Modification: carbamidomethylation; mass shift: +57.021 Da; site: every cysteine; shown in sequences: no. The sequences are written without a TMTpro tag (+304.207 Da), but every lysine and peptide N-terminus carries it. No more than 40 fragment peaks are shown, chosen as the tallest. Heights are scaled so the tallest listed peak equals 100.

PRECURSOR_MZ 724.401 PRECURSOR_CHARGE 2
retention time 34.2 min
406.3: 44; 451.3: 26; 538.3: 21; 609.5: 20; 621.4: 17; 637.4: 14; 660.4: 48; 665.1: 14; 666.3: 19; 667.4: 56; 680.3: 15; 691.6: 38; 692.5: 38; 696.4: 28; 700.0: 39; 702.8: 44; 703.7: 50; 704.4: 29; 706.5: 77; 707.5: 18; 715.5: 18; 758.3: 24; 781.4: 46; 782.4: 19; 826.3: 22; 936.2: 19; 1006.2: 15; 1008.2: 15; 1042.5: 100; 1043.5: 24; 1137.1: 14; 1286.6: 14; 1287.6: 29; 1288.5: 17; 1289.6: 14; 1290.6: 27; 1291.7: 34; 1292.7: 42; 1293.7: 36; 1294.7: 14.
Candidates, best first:
#1 TPYDESK	confident
Mods: only the fixed ones
Cleavages seen: 5 of 6
Protein match: Nucleosome-remodeling factor subunit BPTF (BPTF, Q12830)
Protein's organism: Homo sapiens
Identified fragments:
451.3: y1
538.3: y2
667.4: y3
782.4: y4
1042.5: y6
406.3: b1
666.3: b3
781.4: b4
715.5: p-H2O(2+)
1043.5: y6 13C

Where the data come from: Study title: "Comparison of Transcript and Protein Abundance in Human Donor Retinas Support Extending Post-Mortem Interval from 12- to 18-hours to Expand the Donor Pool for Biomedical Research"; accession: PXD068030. In terms of species, the sample is from Homo sapiens. Sample details: material: retina (macular punch inferior to fovea); mixed in multiplex: post-mortem interval 12 h and 18 h, 7 donors; fraction: high pH fraction 22% acetonitrile. The protein sample was treated with trypsin for digestion. Fragmentation was carried out by CID, with Orbitrap Eclipse as the instrument. Fragment masses are of low resolution, good to about 0.5 m/z.